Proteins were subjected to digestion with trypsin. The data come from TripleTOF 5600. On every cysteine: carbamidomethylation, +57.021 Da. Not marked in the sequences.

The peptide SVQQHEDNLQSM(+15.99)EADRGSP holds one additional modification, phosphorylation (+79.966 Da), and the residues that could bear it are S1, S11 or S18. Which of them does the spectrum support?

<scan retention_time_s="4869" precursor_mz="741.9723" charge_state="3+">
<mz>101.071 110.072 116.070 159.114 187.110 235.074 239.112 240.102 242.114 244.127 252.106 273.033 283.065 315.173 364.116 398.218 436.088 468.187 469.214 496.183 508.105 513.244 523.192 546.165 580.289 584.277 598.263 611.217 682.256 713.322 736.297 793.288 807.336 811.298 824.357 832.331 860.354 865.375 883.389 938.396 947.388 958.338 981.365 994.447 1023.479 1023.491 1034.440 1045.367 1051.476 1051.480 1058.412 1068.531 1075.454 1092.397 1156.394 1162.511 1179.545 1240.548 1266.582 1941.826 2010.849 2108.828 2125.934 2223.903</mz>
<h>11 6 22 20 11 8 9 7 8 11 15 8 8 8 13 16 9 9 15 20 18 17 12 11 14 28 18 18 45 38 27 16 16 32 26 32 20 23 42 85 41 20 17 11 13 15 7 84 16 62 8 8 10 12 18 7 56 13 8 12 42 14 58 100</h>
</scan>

The modification is placed on S18, which gives SVQQHEDNLQSM(+15.99)EADRGS(+79.97)P. The signal assigned to y4 at 496.183, y6 at 682.256 and y7 at 811.298 is compatible with S18 and not with S11. Compatible with b8 at 938.396, y9 at 1045.367 and b9 at 1051.480: S18. Not compatible: S1.

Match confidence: very high, 99%
Labelled peaks: prec = 2223.903, b8 = 938.396, y9 = 1045.367, b9 = 1051.480, b10 = 1179.545, y6 = 682.256, b18-H3PO4 = 2010.849, y9-H3PO4 = 947.388, y7-H3PO4 = 713.322, y7 = 811.298, y6-H3PO4 = 584.277, prec-NH3+++ = 736.297, b7 = 824.357, y1 = 116.070, a2 = 159.114, y4 = 496.183, y8-H3PO4 = 860.354, y8 = 958.338, y5 = 611.217, y10-NH3 = 1156.394, y9-CH4SO = 981.365, y5-H3PO4 = 513.244, y7-H2O = 793.288, b14++ = 807.336, y4-H3PO4 = 398.218, a9 = 1023.491, b5 = 580.289, b18 = 2108.828, internal SM(+15.99)E = 364.116, b17 = 1941.826, y9++ = 523.192, Q immonium = 101.071, b2 = 187.110, y10-H3PO4 = 1075.454, internal SM(+15.99) = 235.074, y2 = 283.065, b11 = 1266.582, y3-H3PO4 = 242.114, b10-NH3 = 1162.511, b9-NH3 = 1034.440, H immonium = 110.072